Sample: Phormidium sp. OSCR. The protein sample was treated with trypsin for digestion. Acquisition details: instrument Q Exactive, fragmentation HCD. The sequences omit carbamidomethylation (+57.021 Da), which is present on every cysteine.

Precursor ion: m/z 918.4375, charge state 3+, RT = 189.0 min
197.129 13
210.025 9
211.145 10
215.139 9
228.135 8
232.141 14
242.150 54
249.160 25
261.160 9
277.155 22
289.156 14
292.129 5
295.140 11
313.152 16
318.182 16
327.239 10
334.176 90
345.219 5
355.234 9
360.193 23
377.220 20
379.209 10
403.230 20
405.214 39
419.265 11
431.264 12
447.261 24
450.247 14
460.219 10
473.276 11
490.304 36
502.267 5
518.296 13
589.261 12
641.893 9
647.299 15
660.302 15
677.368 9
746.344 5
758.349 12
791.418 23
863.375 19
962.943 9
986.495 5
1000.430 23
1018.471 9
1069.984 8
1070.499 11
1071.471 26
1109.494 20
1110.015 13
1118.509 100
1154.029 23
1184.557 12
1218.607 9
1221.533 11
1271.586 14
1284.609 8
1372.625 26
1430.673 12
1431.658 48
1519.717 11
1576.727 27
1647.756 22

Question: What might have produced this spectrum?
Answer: GIYLAPSQFEAGFTSLAHTEEDVDR, probability 99%

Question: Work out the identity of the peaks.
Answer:
| m/z | ion |
|---|---|
| 1118.509 | y20^2 |
| 334.176 | b3 |
| 490.304 | a5 |
| 1576.727 | y14 |
| 1071.471 | y9 |
| 1372.625 | y12 |
| 249.160 | int IY-CO |
| 447.261 | b4 |
| 1154.029 | y21^2 |
| 1000.430 | y8 |
| 1647.756 | y15 |
| 277.155 | int IY |
| 1109.494 | y20-H2O^2 |
| 863.375 | y7 |
| 313.152 | int PSQ |
| 660.302 | int PSQFEA |
| 1271.586 | y11 |
| 518.296 | b5 |
| 1184.557 | y10 |
| 589.261 | int PSQFE |
| 419.265 | a4 |
| 1519.717 | y13 |
| 295.140 | int PSQ-H2O |
| 460.219 | int PSQF |
| 1069.984 | y19^2 |

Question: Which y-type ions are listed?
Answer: y7, y8, y9, y10, y11, y12, y13, y14, y15, y19, y20 and y21.

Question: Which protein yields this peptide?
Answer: Glutamate-1-semialdehyde 2,1-aminomutase (hemL, K9VQF8, Phormidium nigroviride), residues 396 to 420.